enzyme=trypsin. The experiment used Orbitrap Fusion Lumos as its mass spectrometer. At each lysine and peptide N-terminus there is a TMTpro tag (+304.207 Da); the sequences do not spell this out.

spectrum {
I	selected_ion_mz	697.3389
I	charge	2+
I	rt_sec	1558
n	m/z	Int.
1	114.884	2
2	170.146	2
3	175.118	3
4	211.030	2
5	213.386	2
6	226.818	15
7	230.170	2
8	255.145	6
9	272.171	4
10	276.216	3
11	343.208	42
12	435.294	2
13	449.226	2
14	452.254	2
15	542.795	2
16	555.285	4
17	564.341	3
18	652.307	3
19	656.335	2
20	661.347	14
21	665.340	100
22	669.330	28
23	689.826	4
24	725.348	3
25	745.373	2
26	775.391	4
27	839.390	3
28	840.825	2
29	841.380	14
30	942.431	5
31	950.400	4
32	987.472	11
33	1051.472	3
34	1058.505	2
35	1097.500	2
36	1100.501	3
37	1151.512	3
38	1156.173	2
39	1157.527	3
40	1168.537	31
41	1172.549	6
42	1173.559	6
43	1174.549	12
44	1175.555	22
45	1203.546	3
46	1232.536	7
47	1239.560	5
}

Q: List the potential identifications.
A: {"M[+15.9949]TGDNPDAPR": 0.99}

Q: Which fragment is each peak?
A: 175.118 y1; 255.145 y2-NH3; 272.171 y2; 343.208 y3; 452.254 b1; 555.285 y5; 652.307 y6-NH3; 661.347 b4-CH4SO; 665.340 p-CH4SO++; 669.330 y6; 725.348 b4; 775.391 b5-CH4SO; 839.390 b5; 841.380 y8; 942.431 y9; 987.472 b7-CH4SO; 1051.472 b7; 1058.505 b8-CH4SO

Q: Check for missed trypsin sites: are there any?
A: No site was missed.

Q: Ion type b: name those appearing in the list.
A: b1, b4, b5 and b7.